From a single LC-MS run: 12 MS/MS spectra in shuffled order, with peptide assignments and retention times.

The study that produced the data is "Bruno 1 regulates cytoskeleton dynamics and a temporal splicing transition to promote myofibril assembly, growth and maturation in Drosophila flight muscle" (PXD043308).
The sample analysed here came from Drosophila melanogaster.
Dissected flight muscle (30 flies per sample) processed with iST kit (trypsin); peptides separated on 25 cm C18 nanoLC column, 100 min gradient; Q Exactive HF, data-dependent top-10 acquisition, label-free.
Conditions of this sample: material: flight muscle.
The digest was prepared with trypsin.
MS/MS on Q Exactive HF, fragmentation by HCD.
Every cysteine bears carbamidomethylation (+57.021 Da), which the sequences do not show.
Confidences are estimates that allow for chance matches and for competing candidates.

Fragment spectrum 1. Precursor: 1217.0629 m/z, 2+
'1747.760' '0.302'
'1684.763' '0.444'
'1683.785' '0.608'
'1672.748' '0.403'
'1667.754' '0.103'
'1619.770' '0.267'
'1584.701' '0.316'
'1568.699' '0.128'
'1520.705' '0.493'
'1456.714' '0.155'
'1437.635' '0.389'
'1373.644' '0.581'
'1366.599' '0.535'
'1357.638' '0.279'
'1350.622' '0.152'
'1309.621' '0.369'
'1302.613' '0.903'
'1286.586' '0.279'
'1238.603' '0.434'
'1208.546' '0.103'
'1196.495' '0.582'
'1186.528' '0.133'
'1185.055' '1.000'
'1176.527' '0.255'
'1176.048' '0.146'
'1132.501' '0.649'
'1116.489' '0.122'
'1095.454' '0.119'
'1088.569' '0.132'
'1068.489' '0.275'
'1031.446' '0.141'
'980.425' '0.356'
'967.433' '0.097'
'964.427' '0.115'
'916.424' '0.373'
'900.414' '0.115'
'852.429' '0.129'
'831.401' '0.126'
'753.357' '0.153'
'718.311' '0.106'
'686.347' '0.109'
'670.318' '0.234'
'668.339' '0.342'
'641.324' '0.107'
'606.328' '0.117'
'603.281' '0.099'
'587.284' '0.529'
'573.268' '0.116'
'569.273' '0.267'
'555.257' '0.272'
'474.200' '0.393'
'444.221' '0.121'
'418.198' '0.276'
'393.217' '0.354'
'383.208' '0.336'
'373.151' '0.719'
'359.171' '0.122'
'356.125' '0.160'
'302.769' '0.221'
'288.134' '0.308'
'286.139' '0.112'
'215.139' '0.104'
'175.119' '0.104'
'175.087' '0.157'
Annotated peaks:
  215.139 b(2)
  286.139 ADV internal
  359.171 TWA internal
  373.151 WAD internal
  383.208 b(3)-H2O
  393.217 y(3)
  474.200 TWAD internal
  569.273 b(5)-H2O
  587.284 b(5)
  606.328 y(5)-CH4SO
  668.339 b(6)-H2O
  670.318 y(5)
  686.347 b(6)
  753.357 y(6)-CH4SO
  831.401 b(7)-H2O
  916.424 y(7)-CH4SO
  980.425 y(7)
  1031.446 y(8)-CH4SO
  1095.454 y(8)
  1132.501 y(9)-CH4SO
  1185.055 prec-CH4SO^2+
  1196.495 y(9)
  1208.546 prec-NH3^2+
  1366.599 y(11)
  1373.644 y(12)-CH4SO
  1437.635 y(12)
  1520.705 y(13)-CH4SO
  1584.701 y(13)
  1747.760 y(14)
Plausible peptides:
#1 LTWADVYFAGITDYM(+15.99)NYM(+15.99)VK (high, 99%)
Eluted at 81.8 min

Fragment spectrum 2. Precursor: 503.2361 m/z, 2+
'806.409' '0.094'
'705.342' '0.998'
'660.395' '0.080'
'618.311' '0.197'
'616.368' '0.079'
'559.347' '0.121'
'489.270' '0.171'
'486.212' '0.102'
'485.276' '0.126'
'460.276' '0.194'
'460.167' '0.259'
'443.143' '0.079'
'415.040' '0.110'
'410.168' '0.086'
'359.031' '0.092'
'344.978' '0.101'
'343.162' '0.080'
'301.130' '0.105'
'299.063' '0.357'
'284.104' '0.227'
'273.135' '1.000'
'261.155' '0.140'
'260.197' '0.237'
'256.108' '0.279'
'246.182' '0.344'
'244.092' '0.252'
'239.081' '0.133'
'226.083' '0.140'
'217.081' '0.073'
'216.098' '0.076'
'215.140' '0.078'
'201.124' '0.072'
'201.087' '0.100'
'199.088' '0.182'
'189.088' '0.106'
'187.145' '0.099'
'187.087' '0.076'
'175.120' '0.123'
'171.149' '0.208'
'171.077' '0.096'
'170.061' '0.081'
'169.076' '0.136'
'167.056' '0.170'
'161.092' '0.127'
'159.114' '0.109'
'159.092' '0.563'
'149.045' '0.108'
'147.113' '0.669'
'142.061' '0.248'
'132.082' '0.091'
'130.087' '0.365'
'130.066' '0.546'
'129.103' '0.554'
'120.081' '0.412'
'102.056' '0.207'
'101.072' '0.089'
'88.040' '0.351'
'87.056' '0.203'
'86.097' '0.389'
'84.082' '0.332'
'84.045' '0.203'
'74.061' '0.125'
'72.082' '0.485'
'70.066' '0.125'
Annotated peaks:
  72.082 Imm-V
  84.045 Imm-E-H2O
  84.082 Imm-K-NH3
  87.056 a(1)
  102.056 Imm-E
  129.103 y(1)-H2O
  130.087 y(1)-NH3
  147.113 y(1)
  159.092 Imm-W
  246.182 y(2)
  273.135 a(2)
  284.104 b(2)-NH3
  301.130 b(2)
  343.162 NEV internal
  460.167 SENE internal
  489.270 y(4)
  618.311 y(5)
  705.342 y(6)
Plausible peptides:
#1 NWSENEVK (high, 99%)
Eluted at 33.0 min

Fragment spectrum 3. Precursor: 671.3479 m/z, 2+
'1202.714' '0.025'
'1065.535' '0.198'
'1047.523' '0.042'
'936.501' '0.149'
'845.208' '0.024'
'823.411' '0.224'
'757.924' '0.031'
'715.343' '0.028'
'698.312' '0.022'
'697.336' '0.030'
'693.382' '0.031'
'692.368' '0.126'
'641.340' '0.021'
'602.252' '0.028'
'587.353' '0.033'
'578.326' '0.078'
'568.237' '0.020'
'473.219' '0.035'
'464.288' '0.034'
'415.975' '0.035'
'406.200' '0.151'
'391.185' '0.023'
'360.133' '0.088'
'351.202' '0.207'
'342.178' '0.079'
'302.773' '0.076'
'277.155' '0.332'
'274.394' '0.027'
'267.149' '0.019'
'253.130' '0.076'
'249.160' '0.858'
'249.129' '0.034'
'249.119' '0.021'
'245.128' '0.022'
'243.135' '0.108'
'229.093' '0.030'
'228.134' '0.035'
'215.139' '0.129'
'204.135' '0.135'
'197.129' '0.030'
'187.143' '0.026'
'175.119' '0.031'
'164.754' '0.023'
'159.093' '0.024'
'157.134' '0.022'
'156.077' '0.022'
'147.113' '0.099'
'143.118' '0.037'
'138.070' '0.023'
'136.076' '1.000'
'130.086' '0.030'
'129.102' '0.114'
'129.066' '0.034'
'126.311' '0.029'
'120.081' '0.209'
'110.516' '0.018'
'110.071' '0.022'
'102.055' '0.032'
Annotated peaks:
  102.055 Imm-E
  120.081 Imm-F
  129.102 y(1)-H2O
  130.086 y(1)-NH3
  136.076 Imm-Y
  147.113 y(1)
  204.135 y(2)
  215.139 LE-CO internal
  228.134 NI internal
  229.093 NN internal
  243.135 LE internal
  249.160 a(2)
  277.155 b(2)
  342.178 NNI internal
  351.202 y(3)
  360.133 MNN internal
  406.200 b(3)
  464.288 y(4)
  473.219 IMNN internal
  578.326 y(5)
  692.368 y(6)
  823.411 y(7)
  936.501 y(8)
  1047.523 y(9)-H2O
  1065.535 y(9)
Plausible peptides:
#1 YLEIMNNIFGK (high, 99%)
Eluted at 69.2 min

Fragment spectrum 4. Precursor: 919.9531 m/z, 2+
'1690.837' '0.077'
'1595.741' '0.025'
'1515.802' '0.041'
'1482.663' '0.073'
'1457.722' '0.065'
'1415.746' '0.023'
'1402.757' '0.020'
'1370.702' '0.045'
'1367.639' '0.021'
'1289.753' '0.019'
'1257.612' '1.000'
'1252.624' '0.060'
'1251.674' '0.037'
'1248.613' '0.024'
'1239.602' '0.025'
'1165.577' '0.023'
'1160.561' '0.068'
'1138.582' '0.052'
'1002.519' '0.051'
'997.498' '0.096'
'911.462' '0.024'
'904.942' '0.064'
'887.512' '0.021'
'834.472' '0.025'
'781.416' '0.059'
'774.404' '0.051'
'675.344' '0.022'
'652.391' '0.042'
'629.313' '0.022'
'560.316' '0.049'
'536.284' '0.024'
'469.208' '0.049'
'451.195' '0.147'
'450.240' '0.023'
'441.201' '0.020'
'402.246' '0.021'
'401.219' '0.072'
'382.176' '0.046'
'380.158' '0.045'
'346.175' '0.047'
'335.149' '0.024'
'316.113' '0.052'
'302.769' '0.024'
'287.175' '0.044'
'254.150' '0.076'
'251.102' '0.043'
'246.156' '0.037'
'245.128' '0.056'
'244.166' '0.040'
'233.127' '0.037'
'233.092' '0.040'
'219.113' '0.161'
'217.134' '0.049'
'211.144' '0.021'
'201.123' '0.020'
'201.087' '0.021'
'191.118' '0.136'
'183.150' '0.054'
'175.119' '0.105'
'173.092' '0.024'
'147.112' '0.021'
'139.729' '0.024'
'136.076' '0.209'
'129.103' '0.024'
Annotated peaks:
  136.076 Imm-Y
  175.119 y(1)
  183.150 LP-CO internal
  191.118 a(2)
  201.123 SL internal
  211.144 LP internal
  219.113 b(2)
  233.092 YS-H2O internal
  246.156 y(2)
  251.102 YS internal
  382.176 b(3)
  451.195 b(4)-H2O
  469.208 b(4)
  629.313 y(11)^2+
  781.416 y(7)
  997.498 y(9)
  1160.561 y(10)
  1239.602 y(11)-H2O
  1257.612 y(11)
  1370.702 y(12)
  1457.722 y(13)
Plausible peptides:
#1 AFYSLPYSETTGYLAR (high, 99%)
Likely also present: FPIDDSYDIVDSAGVAR, 2+, precursor 920.44. Ions: b(2) 245.128, y(4) 402.246, y(6) 560.316, y(7) 675.344, y(10) 1002.519, y(11) 1165.577, y(12) 1252.624, y(13) 1367.639, y(14) 1482.663
Eluted at 63.3 min

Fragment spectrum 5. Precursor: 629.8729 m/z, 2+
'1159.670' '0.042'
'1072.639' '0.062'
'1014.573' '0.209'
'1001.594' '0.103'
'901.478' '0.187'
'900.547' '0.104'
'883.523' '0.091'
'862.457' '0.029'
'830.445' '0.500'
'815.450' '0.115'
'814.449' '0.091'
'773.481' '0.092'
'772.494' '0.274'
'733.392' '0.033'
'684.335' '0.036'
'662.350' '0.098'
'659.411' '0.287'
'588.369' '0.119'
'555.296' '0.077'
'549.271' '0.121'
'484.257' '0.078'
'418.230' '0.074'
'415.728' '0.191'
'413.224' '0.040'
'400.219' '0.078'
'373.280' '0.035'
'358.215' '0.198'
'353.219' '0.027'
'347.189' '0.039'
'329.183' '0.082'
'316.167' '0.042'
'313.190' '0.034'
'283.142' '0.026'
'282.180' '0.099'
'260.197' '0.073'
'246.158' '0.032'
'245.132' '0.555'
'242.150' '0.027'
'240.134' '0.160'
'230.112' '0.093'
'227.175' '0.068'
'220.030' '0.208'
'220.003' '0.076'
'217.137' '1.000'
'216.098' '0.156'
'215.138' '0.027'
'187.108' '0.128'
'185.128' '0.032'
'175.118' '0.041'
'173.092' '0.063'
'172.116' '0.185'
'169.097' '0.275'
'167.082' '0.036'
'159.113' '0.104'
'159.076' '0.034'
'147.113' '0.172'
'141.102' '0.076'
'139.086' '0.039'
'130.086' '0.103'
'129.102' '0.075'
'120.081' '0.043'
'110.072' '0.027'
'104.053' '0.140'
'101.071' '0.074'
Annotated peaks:
  101.071 Imm-Q
  129.102 y(1)-H2O
  130.086 y(1)-NH3
  147.113 y(1)
  159.113 a(2)
  169.097 b(2)-H2O
  187.108 b(2)
  240.134 b(3)-H2O
  260.197 y(2)
  329.183 SQL internal
  373.280 y(3)
  400.219 QLAS internal
  588.369 y(5)
  659.411 y(6)
  772.494 y(7)
  883.523 y(8)-NH3
  900.547 y(8)
  1001.594 y(9)
  1072.639 y(10)
  1159.670 y(11)
Plausible peptides:
#1 VSATQLASQLIK (high, 99%)
Eluted at 58.8 min

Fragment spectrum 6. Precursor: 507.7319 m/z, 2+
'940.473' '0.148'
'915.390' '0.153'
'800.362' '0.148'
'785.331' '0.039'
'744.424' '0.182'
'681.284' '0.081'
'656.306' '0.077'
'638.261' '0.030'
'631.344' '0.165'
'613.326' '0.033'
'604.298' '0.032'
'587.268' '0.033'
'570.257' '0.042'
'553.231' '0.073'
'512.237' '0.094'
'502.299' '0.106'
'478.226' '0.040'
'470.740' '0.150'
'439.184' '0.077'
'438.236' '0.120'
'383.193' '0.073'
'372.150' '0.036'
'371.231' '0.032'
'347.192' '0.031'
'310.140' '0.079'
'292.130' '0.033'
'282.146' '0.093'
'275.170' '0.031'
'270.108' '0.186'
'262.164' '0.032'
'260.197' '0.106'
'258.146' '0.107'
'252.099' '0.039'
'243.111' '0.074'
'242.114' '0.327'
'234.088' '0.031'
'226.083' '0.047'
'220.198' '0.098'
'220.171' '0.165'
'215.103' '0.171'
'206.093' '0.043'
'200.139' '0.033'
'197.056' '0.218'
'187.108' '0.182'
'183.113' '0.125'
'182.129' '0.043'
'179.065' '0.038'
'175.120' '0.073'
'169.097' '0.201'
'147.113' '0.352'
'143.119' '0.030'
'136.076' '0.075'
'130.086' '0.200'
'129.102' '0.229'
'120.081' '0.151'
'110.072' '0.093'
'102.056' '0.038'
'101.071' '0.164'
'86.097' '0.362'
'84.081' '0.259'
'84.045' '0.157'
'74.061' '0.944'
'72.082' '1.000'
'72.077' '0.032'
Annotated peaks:
  72.082 Imm-V
  84.045 Imm-Q-NH3
  84.081 Imm-K-NH3
  101.071 Imm-Q
  129.102 y(1)-H2O
  130.086 y(1)-NH3
  136.076 Imm-Y
  147.113 y(1)
  187.108 a(2)
  215.103 b(2)
  258.146 y(2)-NH3
  275.170 y(2)
  438.236 y(3)
  656.306 y(5)
  800.362 y(7)
  915.390 y(8)
Plausible peptides:
#1 VDGSSMYQK (high, 99%)
Eluted at 27.9 min

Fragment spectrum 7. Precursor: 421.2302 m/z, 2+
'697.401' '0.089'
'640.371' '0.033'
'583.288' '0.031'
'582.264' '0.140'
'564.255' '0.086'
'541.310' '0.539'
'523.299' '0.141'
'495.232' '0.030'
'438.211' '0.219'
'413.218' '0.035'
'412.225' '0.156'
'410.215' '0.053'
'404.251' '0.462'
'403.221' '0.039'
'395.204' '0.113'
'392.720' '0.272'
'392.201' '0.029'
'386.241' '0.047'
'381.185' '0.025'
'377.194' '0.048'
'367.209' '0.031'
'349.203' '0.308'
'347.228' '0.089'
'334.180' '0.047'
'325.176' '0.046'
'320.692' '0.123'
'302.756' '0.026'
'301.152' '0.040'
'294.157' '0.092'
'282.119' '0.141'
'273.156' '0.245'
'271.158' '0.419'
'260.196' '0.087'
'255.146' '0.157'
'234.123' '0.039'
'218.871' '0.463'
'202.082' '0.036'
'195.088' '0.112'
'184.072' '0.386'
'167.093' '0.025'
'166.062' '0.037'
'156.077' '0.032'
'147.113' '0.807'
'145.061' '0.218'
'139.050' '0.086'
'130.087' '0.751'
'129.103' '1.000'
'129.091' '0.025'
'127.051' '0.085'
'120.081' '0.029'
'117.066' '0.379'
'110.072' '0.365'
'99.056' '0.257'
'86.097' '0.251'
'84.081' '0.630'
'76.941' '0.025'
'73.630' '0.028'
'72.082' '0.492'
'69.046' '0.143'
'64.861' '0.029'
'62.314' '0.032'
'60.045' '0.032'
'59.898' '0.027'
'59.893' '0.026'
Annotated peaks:
  60.045 Imm-S
  72.082 Imm-V
  84.081 Imm-K-NH3
  86.097 Imm-L/I
  110.072 Imm-H
  117.066 a(2)
  127.051 b(2)-H2O
  129.103 y(1)-H2O
  130.087 y(1)-NH3
  145.061 b(2)
  147.113 y(1)
  167.093 HG-CO internal
  184.072 b(3)-H2O
  195.088 HG internal
  202.082 b(3)
  260.196 y(2)
  271.158 y(5)^2+
  273.156 a(4)
  282.119 HGS internal
  294.157 GVH internal
  301.152 b(4)
  320.692 y(6)^2+
  347.228 y(3)
  349.203 y(7)^2+
  386.241 y(4)-H2O
  392.720 y(8)^2+
  395.204 HGSI internal
  404.251 y(4)
  410.215 a(5)
  412.225 prec-H2O^2+
  438.211 b(5)
  495.232 b(6)
  523.299 y(5)-H2O
  541.310 y(5)
  564.255 b(7)-H2O
  582.264 b(7)
  640.371 y(6)
  697.401 y(7)
Plausible peptides:
#1 GSGVHGSIK (high, 99%)
Eluted at 16.3 min

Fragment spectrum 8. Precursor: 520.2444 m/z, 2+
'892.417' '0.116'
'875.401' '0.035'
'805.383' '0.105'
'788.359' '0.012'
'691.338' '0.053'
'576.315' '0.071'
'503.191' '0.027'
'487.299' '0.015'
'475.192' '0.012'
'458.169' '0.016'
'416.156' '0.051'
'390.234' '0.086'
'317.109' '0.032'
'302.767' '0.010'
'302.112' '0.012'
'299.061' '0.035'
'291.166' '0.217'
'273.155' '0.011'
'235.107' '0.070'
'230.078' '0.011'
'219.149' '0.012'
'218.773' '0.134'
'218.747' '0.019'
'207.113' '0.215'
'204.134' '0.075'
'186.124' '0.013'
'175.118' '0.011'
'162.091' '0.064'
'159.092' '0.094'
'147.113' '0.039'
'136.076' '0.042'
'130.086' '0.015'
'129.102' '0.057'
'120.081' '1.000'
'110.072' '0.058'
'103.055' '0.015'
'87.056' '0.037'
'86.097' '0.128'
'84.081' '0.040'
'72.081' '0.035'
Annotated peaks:
  72.081 Imm-V
  84.081 Imm-K-NH3
  87.056 Imm-N
  120.081 Imm-F
  129.102 y(1)-H2O
  130.086 y(1)-NH3
  147.113 y(1)
  159.092 Imm-W
  186.124 y(2)-H2O
  204.134 y(2)
  207.113 a(2)
  230.078 ND internal
  235.107 b(2)
  273.155 y(3)-H2O
  291.166 y(3)
  302.112 DW internal
  317.109 SND internal
  390.234 y(4)
  416.156 NDW internal
  503.191 SNDW internal
  576.315 y(5)
  691.338 y(6)
  788.359 y(7)-NH3
  805.383 y(7)
  892.417 y(8)
Plausible peptides:
#1 FSNDWVSGK (high, 99%)
Eluted at 43.6 min

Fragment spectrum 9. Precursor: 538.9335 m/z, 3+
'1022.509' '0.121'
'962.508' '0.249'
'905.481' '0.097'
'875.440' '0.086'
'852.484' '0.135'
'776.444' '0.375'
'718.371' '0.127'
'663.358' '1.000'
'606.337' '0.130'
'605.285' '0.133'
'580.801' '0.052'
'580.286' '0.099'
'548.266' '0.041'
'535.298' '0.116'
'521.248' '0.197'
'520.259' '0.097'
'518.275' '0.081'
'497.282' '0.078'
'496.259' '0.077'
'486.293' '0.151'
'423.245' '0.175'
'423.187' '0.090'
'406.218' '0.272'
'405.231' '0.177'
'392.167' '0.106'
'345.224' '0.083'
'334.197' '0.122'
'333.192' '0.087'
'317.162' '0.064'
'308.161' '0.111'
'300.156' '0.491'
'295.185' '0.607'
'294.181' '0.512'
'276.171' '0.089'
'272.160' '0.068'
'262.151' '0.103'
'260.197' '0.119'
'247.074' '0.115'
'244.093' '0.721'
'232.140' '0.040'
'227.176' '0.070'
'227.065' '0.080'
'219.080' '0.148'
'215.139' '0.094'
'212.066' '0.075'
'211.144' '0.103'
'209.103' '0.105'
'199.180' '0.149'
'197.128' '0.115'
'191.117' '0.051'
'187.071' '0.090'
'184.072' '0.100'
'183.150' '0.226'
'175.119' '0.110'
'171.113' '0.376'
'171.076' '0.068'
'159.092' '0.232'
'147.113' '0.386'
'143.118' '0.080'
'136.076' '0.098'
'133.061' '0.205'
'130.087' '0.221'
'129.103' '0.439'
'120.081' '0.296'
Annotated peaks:
  120.081 Imm-F
  129.103 y(1)-H2O
  130.087 y(1)-NH3
  147.113 y(1)
  212.066 b(2)-NH3
  276.171 y(2)-H2O
  294.181 y(2)
  317.162 y(5)^2+
  496.259 y(4)
  580.286 y(9)^2+
  875.440 y(7)
  1022.509 y(8)
Plausible peptides:
#1 NNGVAHFLEHMAFK (high, 99%)
Eluted at 56.9 min

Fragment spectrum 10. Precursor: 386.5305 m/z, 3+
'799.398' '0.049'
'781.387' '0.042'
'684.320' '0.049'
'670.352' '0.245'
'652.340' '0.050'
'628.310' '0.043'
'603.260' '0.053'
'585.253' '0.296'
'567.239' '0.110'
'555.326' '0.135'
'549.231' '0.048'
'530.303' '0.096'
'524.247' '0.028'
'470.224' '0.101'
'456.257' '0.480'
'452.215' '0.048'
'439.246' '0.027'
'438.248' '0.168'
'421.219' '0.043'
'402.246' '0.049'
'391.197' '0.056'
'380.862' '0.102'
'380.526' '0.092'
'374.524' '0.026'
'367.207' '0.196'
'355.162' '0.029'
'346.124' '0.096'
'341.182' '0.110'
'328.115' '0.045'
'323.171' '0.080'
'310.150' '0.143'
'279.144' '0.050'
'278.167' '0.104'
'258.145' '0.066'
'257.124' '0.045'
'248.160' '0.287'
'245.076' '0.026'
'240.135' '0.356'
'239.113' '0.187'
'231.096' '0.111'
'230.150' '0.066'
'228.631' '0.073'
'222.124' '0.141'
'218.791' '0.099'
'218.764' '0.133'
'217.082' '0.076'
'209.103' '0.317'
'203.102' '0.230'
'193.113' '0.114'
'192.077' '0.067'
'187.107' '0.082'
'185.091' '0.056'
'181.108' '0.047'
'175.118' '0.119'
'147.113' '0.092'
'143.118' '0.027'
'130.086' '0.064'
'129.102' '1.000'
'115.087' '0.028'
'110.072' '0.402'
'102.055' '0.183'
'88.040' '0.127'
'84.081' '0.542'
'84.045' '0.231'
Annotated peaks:
  84.045 Imm-E-H2O
  84.081 Imm-K-NH3
  88.040 Imm-D
  102.055 a(1)
  110.072 Imm-H
  129.102 y(1)-H2O
  130.086 y(1)-NH3
  147.113 y(1)
  181.108 AH-CO internal
  193.113 y(3)^2+
  203.102 TE-CO internal
  209.103 AH internal
  217.082 ED-CO internal
  228.631 y(4)^2+
  230.150 a(2)
  231.096 TE internal
  239.113 HT internal
  240.135 b(2)-H2O
  245.076 ED internal
  248.160 y(2)
  258.145 b(2)
  278.167 y(5)^2+
  310.150 AHT internal
  328.115 TED-H2O internal
  341.182 b(3)-H2O
  346.124 TED internal
  367.207 y(3)-H2O
  380.526 prec-H2O^3+
  380.862 prec-H2O^3+ isotope
  391.197 y(7)-H2O^2+
  438.248 y(4)-H2O
  456.257 y(4)
  470.224 b(4)-H2O
  555.326 y(5)
  585.253 b(5)-H2O
  603.260 b(5)
  652.340 y(6)-H2O
  670.352 y(6)
  684.320 b(6)-H2O
  781.387 y(7)-H2O
  799.398 y(7)
Plausible peptides:
#1 EKTEDVAHTK (high, 99%)
Eluted at 16.3 min

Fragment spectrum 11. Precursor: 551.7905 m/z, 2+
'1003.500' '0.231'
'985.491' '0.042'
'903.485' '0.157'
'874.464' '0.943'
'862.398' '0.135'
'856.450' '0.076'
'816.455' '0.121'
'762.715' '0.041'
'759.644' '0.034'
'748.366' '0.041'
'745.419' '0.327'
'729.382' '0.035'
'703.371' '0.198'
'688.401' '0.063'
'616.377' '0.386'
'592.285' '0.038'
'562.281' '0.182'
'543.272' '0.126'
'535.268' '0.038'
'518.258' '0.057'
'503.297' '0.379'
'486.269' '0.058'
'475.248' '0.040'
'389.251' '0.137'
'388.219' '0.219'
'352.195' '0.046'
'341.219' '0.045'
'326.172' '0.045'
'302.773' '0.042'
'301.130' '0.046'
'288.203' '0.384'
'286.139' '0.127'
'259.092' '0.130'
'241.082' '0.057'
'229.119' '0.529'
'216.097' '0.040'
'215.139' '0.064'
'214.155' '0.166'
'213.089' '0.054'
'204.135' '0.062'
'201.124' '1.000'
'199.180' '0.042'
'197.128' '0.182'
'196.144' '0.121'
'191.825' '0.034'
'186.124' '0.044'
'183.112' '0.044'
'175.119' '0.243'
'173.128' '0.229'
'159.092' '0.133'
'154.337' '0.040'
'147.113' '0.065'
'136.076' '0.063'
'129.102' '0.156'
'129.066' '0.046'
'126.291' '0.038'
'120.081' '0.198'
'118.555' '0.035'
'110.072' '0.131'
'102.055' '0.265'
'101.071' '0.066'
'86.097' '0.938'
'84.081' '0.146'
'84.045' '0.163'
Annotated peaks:
  84.045 Imm-E-H2O
  86.097 Imm-L/I
  102.055 Imm-E
  175.119 y(1)
  197.128 TL-H2O internal
  201.124 a(2)
  215.139 TL internal
  216.097 NT internal
  229.119 b(2)
  241.082 EE-H2O internal
  259.092 EE internal
  288.203 y(2)
  389.251 y(3)
  486.269 y(4)-NH3
  503.297 y(4)
  543.272 prec-NH3^2+
  616.377 y(5)
  745.419 y(6)
  856.450 y(7)-H2O
  874.464 y(7)
  985.491 y(8)-H2O
  1003.500 y(8)
Plausible peptides:
#1 VEEEINTLR (high, 99%)
Eluted at 39.5 min

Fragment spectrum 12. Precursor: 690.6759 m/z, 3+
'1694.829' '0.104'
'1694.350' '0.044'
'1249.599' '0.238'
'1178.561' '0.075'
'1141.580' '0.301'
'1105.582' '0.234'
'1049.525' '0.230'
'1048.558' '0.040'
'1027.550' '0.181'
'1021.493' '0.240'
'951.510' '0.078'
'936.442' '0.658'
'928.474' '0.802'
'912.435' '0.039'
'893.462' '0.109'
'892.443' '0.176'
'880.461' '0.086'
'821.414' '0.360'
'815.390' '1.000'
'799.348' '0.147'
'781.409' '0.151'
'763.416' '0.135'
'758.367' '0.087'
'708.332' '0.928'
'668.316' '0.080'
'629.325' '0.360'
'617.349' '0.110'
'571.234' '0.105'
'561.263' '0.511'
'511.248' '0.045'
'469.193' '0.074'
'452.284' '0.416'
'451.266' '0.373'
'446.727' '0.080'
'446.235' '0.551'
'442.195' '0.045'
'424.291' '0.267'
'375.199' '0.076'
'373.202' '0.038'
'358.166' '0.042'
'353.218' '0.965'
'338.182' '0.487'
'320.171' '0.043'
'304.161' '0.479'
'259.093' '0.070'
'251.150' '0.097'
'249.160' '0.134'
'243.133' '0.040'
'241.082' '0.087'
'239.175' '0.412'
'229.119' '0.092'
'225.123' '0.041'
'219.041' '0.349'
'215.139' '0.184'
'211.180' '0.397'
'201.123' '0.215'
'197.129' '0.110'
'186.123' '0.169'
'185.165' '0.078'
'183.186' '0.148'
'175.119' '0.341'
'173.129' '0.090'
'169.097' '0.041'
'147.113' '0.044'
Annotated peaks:
  173.129 a(2)
  175.119 y(1)
  201.123 b(2)
  215.139 EL-CO internal
  225.123 EL-H2O internal
  229.119 LD internal
  241.082 EE-H2O internal
  243.133 EL internal
  251.150 HI internal
  259.093 EE internal
  304.161 y(2)
  320.171 b(3)-H2O
  338.182 b(3)
  373.202 b(7)-H2O^2+
  375.199 y(3)
  442.195 PSQE internal
  446.235 y(4)
  446.727 b(8)^2+
  451.266 b(4)
  511.248 b(9)^2+
  561.263 y(5)
  571.234 PSQEE internal
  708.332 y(6)
  821.414 y(7)
  892.443 b(8)
  936.442 y(8)
  1021.493 b(9)
  1049.525 y(9)
  1178.561 y(10)
  1249.599 b(11)
Plausible peptides:
#1 TVHIPSQEELDIFDAAER (high, 99%)
Likely also present: YLGPAVLMQAYR, 2+, precursor 691.37. Ions: y(5) 668.316, y(8) 951.510, y(9) 1048.558, y(10) 1105.582
Eluted at 62.4 min